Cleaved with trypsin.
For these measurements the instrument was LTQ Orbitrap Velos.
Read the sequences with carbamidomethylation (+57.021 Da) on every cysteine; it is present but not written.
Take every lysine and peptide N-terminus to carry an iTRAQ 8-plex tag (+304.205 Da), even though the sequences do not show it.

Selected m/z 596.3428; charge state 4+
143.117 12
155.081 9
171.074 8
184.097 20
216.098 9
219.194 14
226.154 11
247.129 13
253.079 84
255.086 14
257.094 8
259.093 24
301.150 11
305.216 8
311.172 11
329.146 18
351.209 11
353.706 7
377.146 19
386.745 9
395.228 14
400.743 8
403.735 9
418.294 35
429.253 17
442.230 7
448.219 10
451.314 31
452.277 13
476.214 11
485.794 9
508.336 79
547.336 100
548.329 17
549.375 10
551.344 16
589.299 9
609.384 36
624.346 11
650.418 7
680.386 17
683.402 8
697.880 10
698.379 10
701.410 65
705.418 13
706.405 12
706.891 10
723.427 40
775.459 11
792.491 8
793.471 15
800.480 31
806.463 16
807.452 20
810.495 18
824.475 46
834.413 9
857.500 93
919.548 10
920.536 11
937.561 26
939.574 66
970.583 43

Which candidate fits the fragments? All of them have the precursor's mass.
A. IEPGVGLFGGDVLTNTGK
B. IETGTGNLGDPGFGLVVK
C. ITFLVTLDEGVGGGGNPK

Answer A: IEPGVGLFGGDVLTNTGK. Compare the matched b and y ions: 13 for A, 5 for B and 2 for C.

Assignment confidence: 0.99
Fragment annotation: 451.314 = y1; 508.336 = y2; 609.384 = y3; 723.427 = y4; 824.475 = y5; 937.561 = y6; 706.891 = y11^2; 418.294 = b1; 547.336 = b2; 701.410 = b4; 800.480 = b5; 857.500 = b6; 970.583 = b7; 705.418 = y4-18; 706.405 = y4-17; 353.706 = y4-17^2; 806.463 = y5-18; 807.452 = y5-17; 403.735 = y5-18^2; 919.548 = y6-18; 920.536 = y6-17; 624.346 = y10-18^2; 697.880 = y11-18^2; 683.402 = b4-18; 155.081 = int(PG); 216.098 = int(TN); 311.172 = int(PGVG); 329.146 = int(GGDV); 377.146 = int(FGGD); 698.379 = y11-18^2 isotope